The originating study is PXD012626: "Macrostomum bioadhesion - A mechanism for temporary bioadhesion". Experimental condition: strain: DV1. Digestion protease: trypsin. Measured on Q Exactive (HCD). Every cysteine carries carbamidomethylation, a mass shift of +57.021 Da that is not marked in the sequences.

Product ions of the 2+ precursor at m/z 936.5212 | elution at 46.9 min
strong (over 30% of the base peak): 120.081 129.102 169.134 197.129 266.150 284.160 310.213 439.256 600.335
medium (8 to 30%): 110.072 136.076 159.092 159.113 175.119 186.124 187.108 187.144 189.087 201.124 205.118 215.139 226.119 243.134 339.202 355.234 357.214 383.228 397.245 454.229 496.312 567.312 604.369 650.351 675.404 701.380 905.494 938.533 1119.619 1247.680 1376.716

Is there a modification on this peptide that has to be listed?
None to report.

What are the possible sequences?
VSPVLEGATITEAGKLTSV 0.99

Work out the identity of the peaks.
a2+ = 159.11, b2+ = 187.11, y2+ = 205.12, b3-H2O+ = 266.15, b3+ = 284.16, int. PVL = 310.21, a4+ = 355.23, b4+ = 383.23, int. SPVL = 397.25, int. PVLE = 439.26, b5+ = 496.31, int. PVLEGA = 567.31, y6+ = 604.37, y7+ = 675.40, y9+ = 905.49, y11+ = 1119.62, y13+ = 1247.68, y14+ = 1376.72

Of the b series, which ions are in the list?
b2, b3, b4 and b5.

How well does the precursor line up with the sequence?
Computed m/z 936.5199, giving +1.4 ppm error.

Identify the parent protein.
Alanine dehydrogenase/pyridine nucleotide transhydrogenase N-terminal domain-containing protein (BOX15_Mlig019856g1, A0A267GYK0), residues 408 to 426 (shared; other genes: 1).